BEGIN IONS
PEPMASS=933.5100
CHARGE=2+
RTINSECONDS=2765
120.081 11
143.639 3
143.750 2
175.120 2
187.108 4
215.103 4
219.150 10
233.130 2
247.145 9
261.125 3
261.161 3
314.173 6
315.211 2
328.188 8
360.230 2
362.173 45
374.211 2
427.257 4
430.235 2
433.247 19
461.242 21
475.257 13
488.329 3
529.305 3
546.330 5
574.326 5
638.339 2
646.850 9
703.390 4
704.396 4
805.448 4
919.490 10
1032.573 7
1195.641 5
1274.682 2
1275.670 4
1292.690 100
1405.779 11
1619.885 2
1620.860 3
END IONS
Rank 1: FVDVLPYLNTSESLLR (confidence 99%)
PTMs: none; Precursor mass error: +6.4 ppm; Matched intensity: 90%; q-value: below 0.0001; Taxon: Nitratidesulfovibrio vulgaris
Ion assignments:
120.081 → immonium F
175.120 → y1
187.108 → internal-VD-CO
215.103 → internal-VD
219.150 → a2
233.130 → internal-PY-CO
247.145 → b2
261.125 → internal-PY
314.173 → internal-VDV
328.188 → internal-DVL
362.173 → b3
374.211 → internal-LPY
427.257 → internal-VDVL
433.247 → a4
461.242 → b4
546.330 → a5
574.326 → b5
638.339 → y11-NH3^2
646.850 → y11^2
703.390 → y12^2
704.396 → y6
805.448 → y7
919.490 → y8
1032.573 → y9
1195.641 → y10
1274.682 → y11-H2O
1275.670 → y11-NH3
1292.690 → y11
1405.779 → y12
1619.885 → y14

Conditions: Organisms in this study: Nitratidesulfovibrio vulgaris str. Hildenborough and Methanococcus maripaludis S2. Digested with trypsin. Fragmentation by HCD; spectra measured on Orbitrap Exploris 480.